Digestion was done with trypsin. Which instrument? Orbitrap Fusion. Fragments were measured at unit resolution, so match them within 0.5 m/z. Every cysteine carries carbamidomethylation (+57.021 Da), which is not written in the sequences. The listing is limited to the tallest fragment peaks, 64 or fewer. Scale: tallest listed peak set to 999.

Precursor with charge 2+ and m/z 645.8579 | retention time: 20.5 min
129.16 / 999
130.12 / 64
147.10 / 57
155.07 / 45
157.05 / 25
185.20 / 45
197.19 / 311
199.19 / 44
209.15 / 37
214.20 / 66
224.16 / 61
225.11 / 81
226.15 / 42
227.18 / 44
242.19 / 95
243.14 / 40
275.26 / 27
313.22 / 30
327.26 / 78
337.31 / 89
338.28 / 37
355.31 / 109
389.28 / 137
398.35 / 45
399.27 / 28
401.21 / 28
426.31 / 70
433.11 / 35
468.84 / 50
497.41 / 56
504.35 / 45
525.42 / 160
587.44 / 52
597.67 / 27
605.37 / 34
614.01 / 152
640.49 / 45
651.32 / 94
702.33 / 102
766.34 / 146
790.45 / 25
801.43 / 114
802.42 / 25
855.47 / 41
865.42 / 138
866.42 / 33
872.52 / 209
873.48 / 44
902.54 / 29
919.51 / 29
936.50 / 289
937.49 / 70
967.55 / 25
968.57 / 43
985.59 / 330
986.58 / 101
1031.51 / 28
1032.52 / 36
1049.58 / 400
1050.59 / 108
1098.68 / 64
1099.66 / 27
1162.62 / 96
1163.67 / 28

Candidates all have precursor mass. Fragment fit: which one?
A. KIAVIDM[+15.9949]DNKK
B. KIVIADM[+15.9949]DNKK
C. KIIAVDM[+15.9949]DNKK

C, peptide KIIAVDM[+15.9949]DNKK. The b and y ion matches total 13 for A, 12 for B and 18 for C.

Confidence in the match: near certain
Peak assignments: {"y(1)-H2O": 129.16, "y(1)": 147.10, "a(2)": 214.20, "b(2)-H2O": 224.16, "b(2)-NH3": 225.11, "b(2)": 242.19, "y(2)": 275.26, "a(3)": 327.26, "b(3)-H2O": 337.31, "b(3)": 355.31, "y(3)": 389.28, "a(4)": 398.35, "b(4)": 426.31, "y(8)(2+)": 468.84, "a(5)": 497.41, "y(4)": 504.35, "b(5)": 525.42, "b(6)": 640.49, "y(5)": 651.32, "y(6)": 766.34, "y(7)": 865.42, "y(7) iso1": 866.42, "b(8)": 902.54, "y(8)-NH3": 919.51, "y(8)": 936.50, "y(8) iso1": 937.49, "y(9)-H2O": 1031.51, "y(9)-NH3": 1032.52, "y(9)": 1049.58, "y(9) iso1": 1050.59, "y(10)": 1162.62, "y(10) iso1": 1163.67}